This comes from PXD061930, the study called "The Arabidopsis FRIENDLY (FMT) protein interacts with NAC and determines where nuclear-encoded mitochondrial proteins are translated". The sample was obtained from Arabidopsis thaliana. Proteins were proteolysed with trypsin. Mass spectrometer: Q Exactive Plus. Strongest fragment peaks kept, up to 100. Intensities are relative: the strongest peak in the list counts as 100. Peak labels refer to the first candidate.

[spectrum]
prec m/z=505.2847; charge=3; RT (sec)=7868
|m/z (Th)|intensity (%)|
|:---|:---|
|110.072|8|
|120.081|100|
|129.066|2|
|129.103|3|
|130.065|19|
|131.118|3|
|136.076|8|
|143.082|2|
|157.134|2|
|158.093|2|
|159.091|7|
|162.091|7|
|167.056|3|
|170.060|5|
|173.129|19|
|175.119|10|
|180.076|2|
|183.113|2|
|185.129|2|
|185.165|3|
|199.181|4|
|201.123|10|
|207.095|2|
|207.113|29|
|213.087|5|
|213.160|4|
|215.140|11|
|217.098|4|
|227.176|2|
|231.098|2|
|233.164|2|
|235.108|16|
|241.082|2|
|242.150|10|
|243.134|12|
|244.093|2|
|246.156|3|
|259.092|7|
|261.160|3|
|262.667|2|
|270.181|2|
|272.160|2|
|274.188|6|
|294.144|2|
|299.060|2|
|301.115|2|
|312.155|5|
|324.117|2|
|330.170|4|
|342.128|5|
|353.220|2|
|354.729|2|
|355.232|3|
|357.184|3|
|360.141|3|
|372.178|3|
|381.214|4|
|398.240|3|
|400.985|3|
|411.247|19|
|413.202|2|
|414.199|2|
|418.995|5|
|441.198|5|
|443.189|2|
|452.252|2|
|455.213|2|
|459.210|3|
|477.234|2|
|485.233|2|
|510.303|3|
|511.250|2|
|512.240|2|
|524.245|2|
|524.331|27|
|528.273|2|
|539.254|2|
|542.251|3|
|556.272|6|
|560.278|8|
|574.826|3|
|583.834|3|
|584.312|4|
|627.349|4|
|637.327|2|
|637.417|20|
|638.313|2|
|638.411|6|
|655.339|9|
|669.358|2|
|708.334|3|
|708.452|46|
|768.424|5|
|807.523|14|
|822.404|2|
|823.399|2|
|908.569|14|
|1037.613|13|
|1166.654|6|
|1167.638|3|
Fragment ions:
* 175.119 = y1+
* 274.188 = y2+
* 411.247 = y3+
* 524.331 = y4+
* 262.667 = y4++
* 637.417 = y5+
* 708.452 = y6+
* 354.729 = y6++
* 807.523 = y7+
* 908.569 = y8+
* 1037.613 = y9+
* 1166.654 = y10+
* 583.834 = y10++
* 235.108 = b2+
* 477.234 = b4+
* 158.093 = y1-NH3+
* 510.303 = y9-H2O++
* 574.826 = y10-H2O++
* 217.098 = b2-H2O+
* 207.113 = a2+
* 157.134 = int. AI-CO
* 173.129 = int. SL-CO
* 183.113 = int. SL-H2O
* 185.129 = int. AI
* 199.181 = int. IL-CO
* 201.123 = int. SL
* 213.087 = int. ET-H2O
* 215.140 = int. LE-CO
* 227.176 = int. IL
* 231.098 = int. ET
* 241.082 = int. EE-H2O
* 243.134 = int. LE
* 259.092 = int. EE
* 272.160 = int. TVA
* 342.128 = int. EET-H2O
* 360.141 = int. EET
* 372.178 = int. LEE
* 459.210 = int. SLEE
* 110.072 = imm H
* 120.081 = imm F
Best match: FSLEETVAILHVR (secure, 99%)
Calculated monoisotopic mass: 1512.8300 Da
Precursor error: +1.5 ppm
Explained intensity: 67%
Backbone bonds with an ion: 11 of 12
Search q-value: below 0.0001
Measured neutral mass: 1512.832 Da
Order not fixed by the main ion series: F1-S2